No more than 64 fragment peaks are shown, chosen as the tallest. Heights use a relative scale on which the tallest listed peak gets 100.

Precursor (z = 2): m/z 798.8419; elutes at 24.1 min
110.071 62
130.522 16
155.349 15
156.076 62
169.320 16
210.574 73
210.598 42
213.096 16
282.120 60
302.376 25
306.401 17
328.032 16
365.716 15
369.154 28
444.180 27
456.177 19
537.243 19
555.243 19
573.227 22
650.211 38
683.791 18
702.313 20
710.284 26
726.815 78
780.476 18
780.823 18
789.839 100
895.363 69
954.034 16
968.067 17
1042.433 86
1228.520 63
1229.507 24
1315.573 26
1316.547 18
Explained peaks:
mz,ion
156.076,y1+
213.096,y2+
444.180,y5+
573.227,y6+
710.284,y7+
895.363,y9+
1042.433,y10+
1228.520,y12+
1315.573,y13+
726.815,y14++
282.120,b3+
369.154,b4+
456.177,b5+
555.243,b6+
702.313,b7+
537.243,b6-H2O+
683.791,b14-H2O++
789.839,p-H2O++
110.071,imm H
Peptide call: SGHSSVFGQHESGSGH
Confidence in the match: 0.99
Not ruled out: none
Modifications: none
Intensity explained: 68%
Source protein: Hornerin (HRNR, Q86YZ3)
Precursor neutral mass: 1595.669 Da
Stretches of unproven order: S1-G2, G8-Q9, S12-S14

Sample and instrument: Sample species: Homo sapiens. The sample: material: cultured breast cancer cells. Fragmentation was done with HCD.